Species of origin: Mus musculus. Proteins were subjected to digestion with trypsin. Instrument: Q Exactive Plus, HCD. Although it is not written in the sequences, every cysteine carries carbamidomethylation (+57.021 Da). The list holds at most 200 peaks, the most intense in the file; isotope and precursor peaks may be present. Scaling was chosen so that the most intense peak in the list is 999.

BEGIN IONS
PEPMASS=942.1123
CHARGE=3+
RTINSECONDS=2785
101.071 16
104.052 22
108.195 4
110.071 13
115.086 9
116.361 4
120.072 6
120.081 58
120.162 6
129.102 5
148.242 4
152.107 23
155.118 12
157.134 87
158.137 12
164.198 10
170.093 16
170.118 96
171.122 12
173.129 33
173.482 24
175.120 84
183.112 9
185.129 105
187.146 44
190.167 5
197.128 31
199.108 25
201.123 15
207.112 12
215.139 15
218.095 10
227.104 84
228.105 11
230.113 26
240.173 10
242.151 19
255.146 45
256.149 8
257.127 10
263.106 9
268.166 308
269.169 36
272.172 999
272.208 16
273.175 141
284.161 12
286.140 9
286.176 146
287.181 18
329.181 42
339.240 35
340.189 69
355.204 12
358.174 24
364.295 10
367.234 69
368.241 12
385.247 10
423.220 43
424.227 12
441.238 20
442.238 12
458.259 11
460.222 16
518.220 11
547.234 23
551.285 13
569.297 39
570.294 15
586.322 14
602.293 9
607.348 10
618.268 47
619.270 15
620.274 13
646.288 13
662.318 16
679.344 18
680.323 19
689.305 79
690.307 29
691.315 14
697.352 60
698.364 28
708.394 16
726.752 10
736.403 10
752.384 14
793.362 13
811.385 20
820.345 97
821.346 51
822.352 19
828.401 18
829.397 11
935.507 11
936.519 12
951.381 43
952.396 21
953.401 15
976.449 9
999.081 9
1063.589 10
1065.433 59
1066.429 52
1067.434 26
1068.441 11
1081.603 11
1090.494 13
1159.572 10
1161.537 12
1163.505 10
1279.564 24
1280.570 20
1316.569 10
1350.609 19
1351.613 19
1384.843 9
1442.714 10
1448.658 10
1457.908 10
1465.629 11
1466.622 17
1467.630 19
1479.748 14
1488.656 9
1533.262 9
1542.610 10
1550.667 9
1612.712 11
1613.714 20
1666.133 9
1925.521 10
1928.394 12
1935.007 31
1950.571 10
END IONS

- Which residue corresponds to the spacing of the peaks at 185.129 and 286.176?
  The two peaks differ by 101.047; this matches threonine (T), residue mass 101.048.

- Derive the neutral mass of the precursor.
  A neutral mass of 2823.315 Da follows from (m/z − 1.00728) × 3.

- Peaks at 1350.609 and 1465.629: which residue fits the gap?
  Gap of 115.020 observed, consistent with residue mass 115.027 for aspartate (D).

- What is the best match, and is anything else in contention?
  ALTVPELTQQMFDAK(+86.04)NMMAACDPR
Estimated probability: 90%

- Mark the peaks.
  immonium Q (101.071); immonium M (104.052); immonium F (120.081); a2 (157.134); a2 isotope (158.137); int. TV-CO (173.129); y1 (175.120); int. TV-H2O (183.112); b2 (185.129); int. LT-CO (187.146); int. VP (197.128); int. PE-CO (199.108); int. TV (201.123); int. LT (215.139); int. PE (227.104); int. PE isotope (228.105); int. TQ (230.113); y2-NH3 (255.146); y2-NH3 isotope (256.149); int. QQ (257.127); int. FD (263.106); b3-H2O (268.166); b3-H2O isotope (269.169); y2 (272.172); y2 isotope (273.175); b3 (286.176); b3 isotope (287.181); int. K(+86.04)N (329.181); int. PEL (340.189); int. TQQ (358.174); b4-H2O (367.234); b4 (385.247); int. PELT (441.238); int. PELT isotope (442.238); int. K(+86.04)NM (460.222); y4 (547.234); int. PELTQ (569.297); y5 (618.268); y5 isotope (619.270); y5 2nd isotope (620.274); y6 (689.305); y6 isotope (690.307); y6 2nd isotope (691.315); int. PELTQQ (697.352); y7 (820.345); y7 isotope (821.346); y7 2nd isotope (822.352); y8 (951.381); b10-H2O (1063.589); y9 (1065.433); y9 isotope (1066.429); y9 2nd isotope (1067.434); y9 3rd isotope (1068.441); b10 (1081.603); y19-NH3++ (1163.505); y10 (1279.564); y10 isotope (1280.570); y11 (1350.609); y11 isotope (1351.613); y12 (1465.629); y12 isotope (1466.622); y12 2nd isotope (1467.630); y13 (1612.712); y13 isotope (1613.714)

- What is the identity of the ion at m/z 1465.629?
  m/z 1465.629 = y12; the last 12 residues (DAKNMMAACDPR), charge 1+.

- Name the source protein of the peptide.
  Tubulin beta-3 chain (Tubb3, Q9ERD7), residues 283 to 306 (other genes whose proteins hold it: 3).

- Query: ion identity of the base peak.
  m/z 272.172 represents y2, namely the last 2 residues (PR), charge 1+.